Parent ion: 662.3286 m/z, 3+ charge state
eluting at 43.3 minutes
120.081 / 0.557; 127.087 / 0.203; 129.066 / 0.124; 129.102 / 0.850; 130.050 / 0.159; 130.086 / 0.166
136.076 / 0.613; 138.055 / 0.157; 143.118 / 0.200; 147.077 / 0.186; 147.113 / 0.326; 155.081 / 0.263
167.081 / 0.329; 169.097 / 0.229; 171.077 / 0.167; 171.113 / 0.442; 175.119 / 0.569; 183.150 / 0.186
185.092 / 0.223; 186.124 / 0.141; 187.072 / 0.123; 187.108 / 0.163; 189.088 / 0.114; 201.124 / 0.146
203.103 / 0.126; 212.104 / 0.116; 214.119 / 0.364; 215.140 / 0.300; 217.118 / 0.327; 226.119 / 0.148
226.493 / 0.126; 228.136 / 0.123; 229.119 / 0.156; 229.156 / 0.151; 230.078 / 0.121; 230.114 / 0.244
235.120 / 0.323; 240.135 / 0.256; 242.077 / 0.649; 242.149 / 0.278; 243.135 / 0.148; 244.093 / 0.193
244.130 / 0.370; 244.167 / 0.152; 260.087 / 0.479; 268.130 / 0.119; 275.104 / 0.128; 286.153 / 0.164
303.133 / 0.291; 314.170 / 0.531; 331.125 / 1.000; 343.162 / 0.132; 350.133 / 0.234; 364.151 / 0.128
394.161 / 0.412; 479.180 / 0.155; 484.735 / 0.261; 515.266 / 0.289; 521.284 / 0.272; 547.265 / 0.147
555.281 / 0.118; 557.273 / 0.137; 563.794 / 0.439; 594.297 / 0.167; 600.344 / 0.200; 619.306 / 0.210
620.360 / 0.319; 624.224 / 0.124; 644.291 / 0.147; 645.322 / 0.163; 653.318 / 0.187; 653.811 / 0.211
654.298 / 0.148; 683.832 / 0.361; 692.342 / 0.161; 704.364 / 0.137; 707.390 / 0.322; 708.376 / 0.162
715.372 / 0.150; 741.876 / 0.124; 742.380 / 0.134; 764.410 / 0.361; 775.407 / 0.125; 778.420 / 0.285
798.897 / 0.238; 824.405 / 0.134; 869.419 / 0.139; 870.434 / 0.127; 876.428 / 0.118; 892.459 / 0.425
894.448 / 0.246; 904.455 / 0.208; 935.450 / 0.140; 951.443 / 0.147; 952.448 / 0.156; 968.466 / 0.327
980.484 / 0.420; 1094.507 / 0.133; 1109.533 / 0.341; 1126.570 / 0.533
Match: LGAM(ox)NVQEPHQGLANAYR [99%]
Modified residues: oxidation on M4; Share of listed intensity explained: 27%; Backbone bonds with an ion: 13 of 17; Observed mass: 1983.964 Da; Order not shown by the fragments: L1-G2, Q7-E8, A14-A16
Peak labels:
| m/z | ion |
|---|---|
| 175.119 | y1 |
| 594.297 | y5 |
| 707.390 | y6 |
| 764.410 | y7 |
| 892.459 | y8 |
| 515.266 | y9²⁺ |
| 1126.570 | y10 |
| 563.794 | y10²⁺ |
| 692.342 | y12²⁺ |
| 741.876 | y13²⁺ |
| 798.897 | y14²⁺ |
| 171.113 | b2 |
| 242.149 | b3 |
| 547.265 | b10²⁺ |
| 824.405 | b16²⁺ |
| 1109.533 | y10-NH3 |
| 555.281 | y10-NH3²⁺ |
| 619.306 | y11-H2O²⁺ |
| 683.832 | y12-NH3²⁺ |
| 143.118 | a2 |
| 136.076 | imm(Y) |
| 742.380 | y13²⁺+i |

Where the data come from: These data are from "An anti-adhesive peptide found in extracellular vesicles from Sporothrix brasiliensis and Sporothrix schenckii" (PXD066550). Source organism: Sporothrix sp. EVs lyophilized, bead-lysed in 8 M urea, reduced (DTT), alkylated (iodoacetamide), trypsin-digested, stage-tip desalted; nanoLC C18 90-min gradient on Orbitrap Exploris 480, DDA with HCD. Proteins were cut into peptides with trypsin. Fragmentation: HCD; instrument: Orbitrap Exploris 480.